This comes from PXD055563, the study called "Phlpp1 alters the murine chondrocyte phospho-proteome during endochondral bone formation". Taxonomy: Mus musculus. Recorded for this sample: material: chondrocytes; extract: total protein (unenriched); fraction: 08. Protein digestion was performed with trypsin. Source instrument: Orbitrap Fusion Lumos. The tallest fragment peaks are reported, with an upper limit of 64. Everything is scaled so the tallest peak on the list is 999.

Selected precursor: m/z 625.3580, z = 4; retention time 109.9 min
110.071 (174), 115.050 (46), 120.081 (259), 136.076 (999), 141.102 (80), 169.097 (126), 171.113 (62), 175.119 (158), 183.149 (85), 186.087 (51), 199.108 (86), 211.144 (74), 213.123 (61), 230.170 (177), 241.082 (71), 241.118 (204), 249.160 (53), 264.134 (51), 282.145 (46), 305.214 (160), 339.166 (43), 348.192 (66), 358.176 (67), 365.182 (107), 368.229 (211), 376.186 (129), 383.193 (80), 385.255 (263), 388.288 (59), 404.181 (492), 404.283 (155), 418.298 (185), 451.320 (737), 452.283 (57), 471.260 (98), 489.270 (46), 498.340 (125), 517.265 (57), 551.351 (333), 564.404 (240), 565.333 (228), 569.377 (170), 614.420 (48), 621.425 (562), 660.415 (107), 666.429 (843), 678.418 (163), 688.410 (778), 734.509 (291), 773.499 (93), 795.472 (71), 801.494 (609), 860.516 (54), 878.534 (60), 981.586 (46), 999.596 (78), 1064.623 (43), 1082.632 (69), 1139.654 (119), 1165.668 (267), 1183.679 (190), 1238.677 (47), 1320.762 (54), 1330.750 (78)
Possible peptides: {"[TMTpro]-VFHLPTTTFIGGQEPALPLR": "99%"}
Chemical formula: C111[13C]7H185N27[15N]2O30
Matched intensity: 48%
Backbone bonds with an ion: 11 of 19
Protein: 2-oxoglutarate dehydrogenase complex component E1 (Ogdh, Q60597)
Position in protein: 185-204
Species: Mus musculus
Peak labels:
y1 +R	175.119
y3 +PL	385.255
y4 +L	498.340
y5 +A	569.377
y6 +P	666.429
y7 +E	795.472
b1 +[TMTpro]-V	404.283
b2 +F	551.351
b3 +H	688.410
b4 +L	801.494
b6 +PT	999.596
y3-NH3	368.229
b6-H2O	981.586
b7-H2O	1082.632
b8-H2O	1183.679
b9-H2O	1330.750
a3	660.415
a4	773.499
int GG	115.050
int PA-CO	141.102
int PA	169.097
int IG	171.113
int LP-CO	183.149
int GQ	186.087
int PT	199.108
int LP	211.144
Imm-H	110.071
Imm-F	120.081
whole tag	305.214